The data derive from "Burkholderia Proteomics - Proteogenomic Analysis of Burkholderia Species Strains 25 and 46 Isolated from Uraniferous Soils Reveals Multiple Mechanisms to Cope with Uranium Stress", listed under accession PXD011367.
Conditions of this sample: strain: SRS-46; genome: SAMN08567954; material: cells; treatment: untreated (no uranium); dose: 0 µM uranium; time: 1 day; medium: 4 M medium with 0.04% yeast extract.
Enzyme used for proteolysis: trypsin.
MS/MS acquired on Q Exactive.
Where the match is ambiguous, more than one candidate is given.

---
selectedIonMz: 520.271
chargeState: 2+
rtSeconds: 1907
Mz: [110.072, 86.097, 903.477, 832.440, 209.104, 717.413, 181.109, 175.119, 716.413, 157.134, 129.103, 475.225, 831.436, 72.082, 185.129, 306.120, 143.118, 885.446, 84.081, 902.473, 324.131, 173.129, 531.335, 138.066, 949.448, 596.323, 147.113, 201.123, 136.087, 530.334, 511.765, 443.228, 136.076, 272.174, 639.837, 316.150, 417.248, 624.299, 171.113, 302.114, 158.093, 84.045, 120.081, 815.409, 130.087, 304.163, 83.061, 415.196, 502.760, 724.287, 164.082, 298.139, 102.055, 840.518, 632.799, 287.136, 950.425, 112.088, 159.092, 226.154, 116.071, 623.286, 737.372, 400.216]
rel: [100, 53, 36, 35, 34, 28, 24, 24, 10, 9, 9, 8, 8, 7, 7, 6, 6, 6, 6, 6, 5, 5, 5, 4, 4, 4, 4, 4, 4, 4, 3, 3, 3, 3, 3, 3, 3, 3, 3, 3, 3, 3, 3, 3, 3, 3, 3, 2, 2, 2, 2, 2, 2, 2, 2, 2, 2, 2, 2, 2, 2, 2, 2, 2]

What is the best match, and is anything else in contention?
HADWLIER
How sure: fairly high, 95%

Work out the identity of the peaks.
175.119 (y1), 304.163 (y2), 417.248 (y3), 530.334 (y4), 716.413 (y5), 831.436 (y6), 902.473 (y7), 209.104 (b2), 324.131 (b3), 623.286 (b5), 158.093 (y1-NH3), 287.136 (y2-NH3), 400.216 (y3-NH3), 885.446 (y7-NH3), 443.228 (y7-NH3++), 306.120 (b3-H2O), 181.109 (a2), 511.765 (prec-NH3++), 302.114 (int(DW)), 415.196 (int(DWL)), 84.045 (imm. E-H2O), 86.097 (imm. L/I), 102.055 (imm. E), 110.072 (imm. H), 112.088 (imm. R-NH3), 159.092 (imm. W)